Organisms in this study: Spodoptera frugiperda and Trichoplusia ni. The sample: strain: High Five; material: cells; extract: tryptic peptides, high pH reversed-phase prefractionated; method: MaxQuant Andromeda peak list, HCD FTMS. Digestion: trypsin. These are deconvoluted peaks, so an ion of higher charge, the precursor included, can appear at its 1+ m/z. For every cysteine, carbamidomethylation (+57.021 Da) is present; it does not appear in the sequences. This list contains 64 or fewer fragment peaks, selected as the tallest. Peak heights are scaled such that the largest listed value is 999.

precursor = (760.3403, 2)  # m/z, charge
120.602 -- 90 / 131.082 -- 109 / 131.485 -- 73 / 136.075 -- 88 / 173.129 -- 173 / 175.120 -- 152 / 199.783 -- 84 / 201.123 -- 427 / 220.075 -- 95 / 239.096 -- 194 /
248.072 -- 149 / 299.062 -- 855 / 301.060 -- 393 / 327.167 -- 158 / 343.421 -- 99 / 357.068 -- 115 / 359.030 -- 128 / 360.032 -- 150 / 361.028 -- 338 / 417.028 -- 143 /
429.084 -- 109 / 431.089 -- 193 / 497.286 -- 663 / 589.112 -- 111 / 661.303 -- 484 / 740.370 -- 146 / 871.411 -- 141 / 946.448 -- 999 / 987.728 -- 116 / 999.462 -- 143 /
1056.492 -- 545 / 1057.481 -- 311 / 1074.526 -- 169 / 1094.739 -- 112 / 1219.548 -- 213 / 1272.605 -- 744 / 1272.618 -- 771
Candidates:
1. SCPTQWVSHFDR	90%
Modified residues: only the fixed ones
Precursor error: -0.9 ppm
Bond coverage: 5 of 11
Species: Spodoptera frugiperda
Order taken from the database: S1-C2, P3-T4, W6-V7, S8-D11
Ions assigned: 946.45 [y7] | 1272.62 [y10] | 1056.49 [y8-H2O] | 661.30 [y5] | 1057.48 [y8-NH3] | 1074.53 [y8] | 327.17 [int(PTQ)] | 175.12 [y1] | 248.07 [b2] | 220.08 [a2]